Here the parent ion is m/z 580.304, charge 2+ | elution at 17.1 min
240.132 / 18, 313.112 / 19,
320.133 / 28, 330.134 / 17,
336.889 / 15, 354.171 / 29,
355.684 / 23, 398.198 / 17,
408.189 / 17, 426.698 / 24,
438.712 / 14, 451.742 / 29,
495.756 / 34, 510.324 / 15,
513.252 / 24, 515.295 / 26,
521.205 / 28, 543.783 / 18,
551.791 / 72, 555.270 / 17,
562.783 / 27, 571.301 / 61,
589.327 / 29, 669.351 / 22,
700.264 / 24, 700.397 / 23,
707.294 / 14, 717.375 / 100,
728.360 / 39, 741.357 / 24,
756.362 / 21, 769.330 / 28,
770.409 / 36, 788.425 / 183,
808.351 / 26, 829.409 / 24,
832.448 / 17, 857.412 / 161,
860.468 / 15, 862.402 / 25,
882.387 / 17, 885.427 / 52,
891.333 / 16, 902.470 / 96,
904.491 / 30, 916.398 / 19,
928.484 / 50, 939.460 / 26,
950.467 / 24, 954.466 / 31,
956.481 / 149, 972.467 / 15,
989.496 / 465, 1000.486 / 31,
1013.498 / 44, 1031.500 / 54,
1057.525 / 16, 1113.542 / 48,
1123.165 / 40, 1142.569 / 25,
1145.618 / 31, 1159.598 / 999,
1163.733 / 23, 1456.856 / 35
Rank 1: GLSNAEREVGK
Conf.: confident
Modified residues: none
Chemical formula: C47H82N16O18
Monoisotopic mass: 1158.5993 Da
Share of listed intensity explained: 72%
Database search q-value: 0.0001
Source protein: Suprabasin (SBSN, Q6UWP8)
Position in protein: 39-49
Species: Homo sapiens
Precursor neutral mass: 1158.593 Da
Order not fixed by the main ion series: E6-R7
Peak annotations: b3-H2O = 240.132, b4-H2O = 354.171, b7-H2O²⁺ = 355.684, y8²⁺ = 451.742, y10²⁺ = 551.791, precursor-H2O²⁺ = 571.301, y6 = 717.375, b7 = 728.360, y7-H2O = 770.409, y7 = 788.425, a8 = 829.409, b8 = 857.412, y8-NH3 = 885.427, y8 = 902.470, a9 = 928.484, b9-NH3 = 939.460, b9 = 956.481, y9-NH3 = 972.467, y9 = 989.496, b10 = 1013.498, precursor = 1159.598

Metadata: The biological source of the sample is Homo sapiens. The protease here was trypsin. The instrument in this experiment was timsTOF Pro 2.